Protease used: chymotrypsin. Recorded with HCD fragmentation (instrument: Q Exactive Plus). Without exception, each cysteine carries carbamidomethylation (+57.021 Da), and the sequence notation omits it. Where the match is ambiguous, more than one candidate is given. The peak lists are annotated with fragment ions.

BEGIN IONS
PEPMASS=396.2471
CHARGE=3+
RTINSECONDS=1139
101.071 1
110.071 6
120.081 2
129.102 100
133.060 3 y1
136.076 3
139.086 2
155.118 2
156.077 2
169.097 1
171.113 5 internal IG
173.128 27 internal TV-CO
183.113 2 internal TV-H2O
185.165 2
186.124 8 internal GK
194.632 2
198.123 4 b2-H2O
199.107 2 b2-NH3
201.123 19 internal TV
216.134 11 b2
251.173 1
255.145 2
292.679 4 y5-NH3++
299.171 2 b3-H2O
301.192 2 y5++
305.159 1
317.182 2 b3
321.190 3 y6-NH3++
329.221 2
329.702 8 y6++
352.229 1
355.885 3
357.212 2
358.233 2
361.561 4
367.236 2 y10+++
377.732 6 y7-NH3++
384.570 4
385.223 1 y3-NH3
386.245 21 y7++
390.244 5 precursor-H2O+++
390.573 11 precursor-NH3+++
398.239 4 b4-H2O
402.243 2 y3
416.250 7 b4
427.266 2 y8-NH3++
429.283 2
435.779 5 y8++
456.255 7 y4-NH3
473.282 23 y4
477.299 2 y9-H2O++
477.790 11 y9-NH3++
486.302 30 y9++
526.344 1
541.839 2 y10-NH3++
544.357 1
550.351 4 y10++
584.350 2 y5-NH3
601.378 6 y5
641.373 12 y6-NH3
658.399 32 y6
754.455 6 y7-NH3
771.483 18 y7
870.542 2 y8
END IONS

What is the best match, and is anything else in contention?
SKTVIGKARLN
Posterior probability: 0.99